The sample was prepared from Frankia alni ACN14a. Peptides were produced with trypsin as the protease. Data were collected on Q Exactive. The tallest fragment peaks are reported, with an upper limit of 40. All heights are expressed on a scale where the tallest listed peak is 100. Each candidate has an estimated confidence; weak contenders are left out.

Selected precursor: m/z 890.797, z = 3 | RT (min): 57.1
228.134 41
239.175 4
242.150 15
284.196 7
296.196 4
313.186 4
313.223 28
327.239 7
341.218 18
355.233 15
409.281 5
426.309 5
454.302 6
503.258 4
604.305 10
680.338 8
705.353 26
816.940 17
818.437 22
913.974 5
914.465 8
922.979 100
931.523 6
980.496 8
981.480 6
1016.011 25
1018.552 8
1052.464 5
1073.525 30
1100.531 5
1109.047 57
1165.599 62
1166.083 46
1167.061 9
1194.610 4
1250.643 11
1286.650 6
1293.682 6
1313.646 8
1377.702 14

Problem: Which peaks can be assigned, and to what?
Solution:
503.258: y4
604.305: y5
705.353: y6
818.437: y7
931.523: y8
1018.552: y9
1377.702: y12
816.940: y14(2+)
922.979: y16(2+)
980.496: y17(2+)
1016.011: y18(2+)
1073.525: y19(2+)
1109.047: y20(2+)
1250.643: y23(2+)
228.134: b3
341.218: b4
454.302: b5
1194.610: b12
1293.682: b13
913.974: y16-H2O(2+)
914.465: y16-NH3(2+)
1100.531: y20-NH3(2+)
313.223: a4
426.309: a5
242.150: int. AGL
284.196: int. GLL
355.233: int. AGLL
680.338: int. PDRVPD

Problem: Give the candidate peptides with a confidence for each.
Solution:
1. VAGLLADADPDRVPDFSLLTTVNDR 99%

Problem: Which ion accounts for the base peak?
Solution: The ion y16(2+) accounts for m/z 922.979: the last 16 residues (PDRVPDFSLLTTVNDR), charge 2+.